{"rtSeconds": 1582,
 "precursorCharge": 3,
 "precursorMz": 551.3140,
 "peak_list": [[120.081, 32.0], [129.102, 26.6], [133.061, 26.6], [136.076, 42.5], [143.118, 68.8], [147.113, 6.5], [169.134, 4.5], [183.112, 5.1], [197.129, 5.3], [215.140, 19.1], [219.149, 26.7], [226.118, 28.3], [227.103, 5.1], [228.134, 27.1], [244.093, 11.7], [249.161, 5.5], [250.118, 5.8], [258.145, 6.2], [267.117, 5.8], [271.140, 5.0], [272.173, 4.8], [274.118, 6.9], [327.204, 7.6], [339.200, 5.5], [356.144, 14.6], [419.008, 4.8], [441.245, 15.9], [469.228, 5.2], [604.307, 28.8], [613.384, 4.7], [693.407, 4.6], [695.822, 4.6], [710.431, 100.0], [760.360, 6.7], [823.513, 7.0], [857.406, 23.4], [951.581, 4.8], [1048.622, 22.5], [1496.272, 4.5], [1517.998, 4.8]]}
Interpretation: (cam)-LGVNYPQIPVNKPR, 70%
Marked peaks:
m/z 272.173: y2+
m/z 613.384: y5+
m/z 710.431: y6+
m/z 823.513: y7+
m/z 951.581: y8+
m/z 1048.622: y9+
m/z 228.134: b2+
m/z 327.204: b3+
m/z 441.245: b4+
m/z 604.307: b5+
m/z 693.407: y6-NH3+
m/z 143.118: a1+
m/z 169.134: PV-CO internal
m/z 197.129: PV internal
m/z 226.118: PQ internal
m/z 271.140: GVN internal
m/z 339.200: PQI internal
m/z 136.076: immonium Y

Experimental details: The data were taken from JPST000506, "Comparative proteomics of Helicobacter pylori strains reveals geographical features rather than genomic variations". The sample: organism: Helicobacter pylori. Digestion: trypsin.